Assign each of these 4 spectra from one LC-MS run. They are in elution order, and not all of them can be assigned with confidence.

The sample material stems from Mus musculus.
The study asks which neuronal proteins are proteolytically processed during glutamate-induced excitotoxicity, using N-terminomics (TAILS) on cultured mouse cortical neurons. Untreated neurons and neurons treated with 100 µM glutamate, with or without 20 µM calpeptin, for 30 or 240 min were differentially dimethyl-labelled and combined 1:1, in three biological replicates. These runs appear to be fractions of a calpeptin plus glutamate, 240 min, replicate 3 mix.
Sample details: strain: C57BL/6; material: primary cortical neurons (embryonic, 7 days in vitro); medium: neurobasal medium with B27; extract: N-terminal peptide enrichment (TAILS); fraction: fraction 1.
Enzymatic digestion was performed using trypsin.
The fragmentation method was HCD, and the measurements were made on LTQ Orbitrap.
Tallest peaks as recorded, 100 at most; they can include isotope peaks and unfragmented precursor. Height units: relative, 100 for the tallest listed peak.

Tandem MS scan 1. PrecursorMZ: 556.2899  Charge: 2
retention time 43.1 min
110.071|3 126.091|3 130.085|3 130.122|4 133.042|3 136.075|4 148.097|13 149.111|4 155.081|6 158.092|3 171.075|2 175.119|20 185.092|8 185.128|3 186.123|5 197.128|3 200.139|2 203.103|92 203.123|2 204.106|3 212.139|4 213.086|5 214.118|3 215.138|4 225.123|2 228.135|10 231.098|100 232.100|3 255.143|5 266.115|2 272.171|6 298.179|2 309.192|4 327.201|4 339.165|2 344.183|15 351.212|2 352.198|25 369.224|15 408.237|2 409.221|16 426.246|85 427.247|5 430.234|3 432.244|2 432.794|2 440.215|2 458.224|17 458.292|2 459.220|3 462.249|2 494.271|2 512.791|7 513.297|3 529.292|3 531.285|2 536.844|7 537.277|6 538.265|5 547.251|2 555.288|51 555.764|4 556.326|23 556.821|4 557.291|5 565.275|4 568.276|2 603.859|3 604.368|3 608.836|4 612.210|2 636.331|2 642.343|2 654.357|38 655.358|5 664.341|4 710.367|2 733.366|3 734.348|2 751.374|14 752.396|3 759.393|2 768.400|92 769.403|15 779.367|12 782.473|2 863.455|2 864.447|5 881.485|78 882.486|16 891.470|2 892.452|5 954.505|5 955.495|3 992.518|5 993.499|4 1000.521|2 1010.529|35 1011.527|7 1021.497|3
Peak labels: {"155.081": "int. GP", "158.092": "y(1)-NH3", "175.119": "y(1)", "186.123": "int. NV-CO", "200.139": "int. IN-CO", "203.103": "a(2)", "204.106": "a(2) 13C", "213.086": "b(2)-H2O", "214.118": "int. NV", "228.135": "int. IN", "231.098": "b(2)", "232.100": "b(2) 13C", "255.143": "y(2)-NH3", "272.171": "y(2)", "327.201": "int. INV", "344.183": "b(3)", "351.212": "y(3)-H2O", "352.198": "y(3)-NH3", "369.224": "y(3)", "408.237": "y(4)-H2O", "409.221": "y(4)-NH3", "426.246": "y(4)", "427.247": "y(4) 13C", "432.244": "y(8)-H2O^2", "440.215": "b(4)-H2O", "458.224": "b(4)", "537.277": "y(5)-H2O", "538.265": "y(5)-NH3", "654.357": "y(6)", "655.358": "y(6) 13C", "751.374": "y(7)-NH3", "768.400": "y(7)", "769.403": "y(7) 13C", "881.485": "y(8)", "882.486": "y(8) 13C"}
Potential peptides:
1. SE(+14.02)INVEGPPR (prob. 45%)

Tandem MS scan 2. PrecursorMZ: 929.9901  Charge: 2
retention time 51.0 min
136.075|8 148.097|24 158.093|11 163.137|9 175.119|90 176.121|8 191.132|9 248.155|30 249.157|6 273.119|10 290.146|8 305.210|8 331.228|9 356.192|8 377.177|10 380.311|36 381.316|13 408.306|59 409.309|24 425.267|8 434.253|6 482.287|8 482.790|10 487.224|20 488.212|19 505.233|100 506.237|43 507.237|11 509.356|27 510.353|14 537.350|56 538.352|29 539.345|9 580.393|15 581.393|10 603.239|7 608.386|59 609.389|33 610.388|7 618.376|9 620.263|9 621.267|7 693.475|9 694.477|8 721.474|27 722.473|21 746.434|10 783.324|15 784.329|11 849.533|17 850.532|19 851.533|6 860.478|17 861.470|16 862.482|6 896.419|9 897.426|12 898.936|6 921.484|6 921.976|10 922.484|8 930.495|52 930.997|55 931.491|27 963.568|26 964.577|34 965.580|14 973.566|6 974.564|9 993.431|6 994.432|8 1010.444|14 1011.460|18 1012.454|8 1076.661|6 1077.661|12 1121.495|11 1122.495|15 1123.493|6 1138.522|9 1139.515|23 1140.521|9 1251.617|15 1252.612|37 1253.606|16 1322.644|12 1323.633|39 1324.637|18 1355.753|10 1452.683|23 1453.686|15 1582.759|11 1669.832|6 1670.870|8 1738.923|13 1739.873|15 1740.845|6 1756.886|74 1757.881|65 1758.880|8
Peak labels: {"136.075": "immonium Y", "158.093": "y(1)-NH3", "163.137": "a(2)", "175.119": "y(1)", "176.121": "y(1) 13C", "191.132": "b(2)", "248.155": "b(3)", "249.157": "b(3) 13C", "273.119": "y(2)-NH3", "290.146": "y(2)", "305.210": "int. SGK(+32.06)", "356.192": "int. LQN", "377.177": "y(3)", "380.311": "a(4)", "381.316": "a(4) 13C", "408.306": "b(4)", "409.309": "b(4) 13C", "425.267": "b(8)^2", "434.253": "int. SGK(+32.06)E", "482.287": "b(9)^2", "487.224": "y(4)-H2O", "488.212": "y(4)-NH3", "505.233": "y(4)", "506.237": "y(4) 13C", "507.237": "y(4) 13C2", "509.356": "a(5)", "537.350": "b(5)", "538.352": "b(5) 13C", "580.393": "a(6)", "581.393": "a(6) 13C", "603.239": "y(5)-NH3", "608.386": "b(6)", "609.389": "b(6) 13C", "610.388": "b(6) 13C2", "620.263": "y(5)", "693.475": "a(7)", "694.477": "a(7) 13C", "721.474": "b(7)", "722.473": "b(7) 13C", "783.324": "y(6)", "784.329": "y(6) 13C", "849.533": "b(8)", "896.419": "y(7)", "921.484": "precursor-NH3^2", "963.568": "b(9)", "993.431": "y(8)-NH3", "994.432": "y(8)-NH3 13C", "1010.444": "y(8)", "1076.661": "b(10)", "1121.495": "y(9)-NH3", "1138.522": "y(9)", "1251.617": "y(10)", "1322.644": "y(11)"}
Potential peptides:
1. (+32.06)-ASGK(+32.06)EALQNIYDQSDR (prob. 90%)

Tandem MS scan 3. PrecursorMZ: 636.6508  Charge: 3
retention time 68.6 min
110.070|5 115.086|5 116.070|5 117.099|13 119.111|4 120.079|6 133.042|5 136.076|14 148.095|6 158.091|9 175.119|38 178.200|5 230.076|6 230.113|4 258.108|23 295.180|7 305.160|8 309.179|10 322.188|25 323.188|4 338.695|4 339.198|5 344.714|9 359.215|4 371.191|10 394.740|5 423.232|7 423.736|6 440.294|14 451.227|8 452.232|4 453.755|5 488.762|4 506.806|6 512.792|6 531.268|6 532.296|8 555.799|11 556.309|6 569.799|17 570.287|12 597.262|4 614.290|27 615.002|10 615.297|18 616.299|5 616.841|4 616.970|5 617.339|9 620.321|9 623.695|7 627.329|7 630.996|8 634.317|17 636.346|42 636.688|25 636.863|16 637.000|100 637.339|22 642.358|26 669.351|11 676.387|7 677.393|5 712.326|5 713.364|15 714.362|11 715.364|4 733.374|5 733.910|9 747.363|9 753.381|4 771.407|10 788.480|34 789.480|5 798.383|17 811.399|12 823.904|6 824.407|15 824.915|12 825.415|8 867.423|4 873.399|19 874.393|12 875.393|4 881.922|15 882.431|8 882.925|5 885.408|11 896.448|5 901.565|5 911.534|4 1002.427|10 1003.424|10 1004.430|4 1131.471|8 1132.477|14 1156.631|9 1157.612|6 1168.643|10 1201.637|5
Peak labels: {"119.111": "a(1)", "120.079": "immonium F", "133.042": "immonium C(cam)", "136.076": "immonium Y", "158.091": "y(1)-NH3", "175.119": "y(1)", "295.180": "b(5)-H2O^2", "305.160": "y(2)-NH3", "322.188": "y(2)", "323.188": "y(2) 13C", "451.227": "y(3)", "452.232": "y(3) 13C", "453.755": "b(8)^2", "597.262": "y(4)-NH3", "614.290": "y(4)", "615.297": "y(4) 13C", "616.299": "y(4) 13C2", "713.364": "y(5)", "714.362": "y(5) 13C", "715.364": "y(5) 13C2", "823.904": "y(13)^2", "867.423": "b(14)^2", "873.399": "y(6)", "1002.427": "y(7)", "1003.424": "y(7) 13C", "1004.430": "y(7) 13C2", "1131.471": "y(8)"}
Potential peptides:
1. (+32.06)-NDAK(+32.06)NAVEEC(+57.02)VYEFR (prob. 90%)

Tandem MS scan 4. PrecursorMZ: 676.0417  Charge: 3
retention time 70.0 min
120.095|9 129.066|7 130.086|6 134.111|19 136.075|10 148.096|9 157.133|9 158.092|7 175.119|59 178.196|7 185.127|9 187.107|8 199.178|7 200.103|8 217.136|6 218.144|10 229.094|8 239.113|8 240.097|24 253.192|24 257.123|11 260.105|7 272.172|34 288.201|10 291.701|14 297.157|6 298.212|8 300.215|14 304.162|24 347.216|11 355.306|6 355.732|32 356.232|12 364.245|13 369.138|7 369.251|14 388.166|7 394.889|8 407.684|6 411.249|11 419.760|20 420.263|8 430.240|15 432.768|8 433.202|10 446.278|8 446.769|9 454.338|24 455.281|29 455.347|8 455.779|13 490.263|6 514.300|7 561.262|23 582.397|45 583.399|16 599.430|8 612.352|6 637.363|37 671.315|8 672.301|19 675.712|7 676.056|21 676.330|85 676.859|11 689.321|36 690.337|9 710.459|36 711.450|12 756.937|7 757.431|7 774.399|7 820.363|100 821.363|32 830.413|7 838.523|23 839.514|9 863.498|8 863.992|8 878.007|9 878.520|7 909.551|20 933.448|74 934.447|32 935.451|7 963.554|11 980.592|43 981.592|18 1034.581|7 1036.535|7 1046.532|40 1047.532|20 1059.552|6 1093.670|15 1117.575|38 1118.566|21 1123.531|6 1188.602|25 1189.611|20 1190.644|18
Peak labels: {"157.133": "int. LA-CO", "158.092": "y(1)-NH3", "175.119": "y(1)", "185.127": "int. LA", "200.103": "int. AQ", "253.192": "b(2)-NH3", "257.123": "int. QQ", "260.105": "int. MQ", "291.701": "b(5)^2", "298.212": "int. ALL", "304.162": "y(2)", "347.216": "b(6)-NH3^2", "355.306": "a(3)", "355.732": "b(6)^2", "356.232": "b(6)^2 13C", "369.251": "int. AALL", "388.166": "int. MQQ", "411.249": "b(7)-NH3^2", "419.760": "b(7)^2", "420.263": "b(7)^2 13C", "433.202": "y(3)", "446.278": "b(8)-H2O^2", "446.769": "b(8)-NH3^2", "454.338": "b(4)", "455.281": "b(8)^2", "455.779": "b(8)^2 13C", "561.262": "y(4)", "582.397": "b(5)", "583.399": "b(5) 13C", "671.315": "y(5)-H2O", "672.301": "y(5)-NH3", "689.321": "y(5)", "710.459": "b(6)", "820.363": "y(6)", "821.363": "y(6) 13C", "838.523": "b(7)", "909.551": "b(8)", "933.448": "y(7)", "934.447": "y(7) 13C", "935.451": "y(7) 13C2", "963.554": "b(9)-NH3", "980.592": "b(9)", "981.592": "b(9) 13C", "1046.532": "y(8)", "1047.532": "y(8) 13C", "1093.670": "b(10)", "1117.575": "y(9)", "1188.602": "y(10)", "1189.611": "y(10) 13C"}
Potential peptides:
1. LK(+28.03)LAQQQAALLMQQEER (prob. 85%)